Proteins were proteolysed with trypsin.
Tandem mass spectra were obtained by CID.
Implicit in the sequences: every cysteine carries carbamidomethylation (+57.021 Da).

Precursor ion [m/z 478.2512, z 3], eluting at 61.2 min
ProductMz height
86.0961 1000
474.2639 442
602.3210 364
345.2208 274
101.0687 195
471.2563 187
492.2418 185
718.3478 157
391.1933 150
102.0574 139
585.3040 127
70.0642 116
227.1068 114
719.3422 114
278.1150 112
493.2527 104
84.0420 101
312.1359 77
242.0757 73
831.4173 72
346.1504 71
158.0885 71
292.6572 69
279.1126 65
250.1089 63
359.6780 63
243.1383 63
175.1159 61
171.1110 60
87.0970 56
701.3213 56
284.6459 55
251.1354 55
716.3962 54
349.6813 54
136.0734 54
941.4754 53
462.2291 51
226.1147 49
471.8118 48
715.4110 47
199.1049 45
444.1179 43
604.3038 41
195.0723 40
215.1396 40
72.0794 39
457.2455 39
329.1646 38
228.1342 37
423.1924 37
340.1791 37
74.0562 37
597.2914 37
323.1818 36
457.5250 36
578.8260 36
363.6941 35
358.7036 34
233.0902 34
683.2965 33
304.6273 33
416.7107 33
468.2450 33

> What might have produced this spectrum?
YNLTPEIQEGIR (confidence 99%)

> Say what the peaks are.
immonium P 70.0642
immonium L/I 86.0961
immonium Q 101.0687
immonium Y 136.0734
y1-17 158.0885
int(GI) 171.1110
y1 175.1159
int(TP) 199.1049
int(LT) 215.1396
int(NL) 228.1342
b2 278.1150
y5-18^2 292.6572
y3 345.2208
b3 391.1933
y4-17 457.2455
int(PEIQ) 468.2450
y8^2 471.2563
y4 474.2639
b4 492.2418
y5-17 585.3040
y5 602.3210
b6-17 701.3213
y6 715.4110
b6 718.3478
b7 831.4173
b8-18 941.4754

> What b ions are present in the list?
b2, b3, b4, b6 and b7.

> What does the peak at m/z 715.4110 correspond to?
The annotation at m/z 715.4110 is y6, which stands for the last 6 residues (IQEGIR), charge 1+.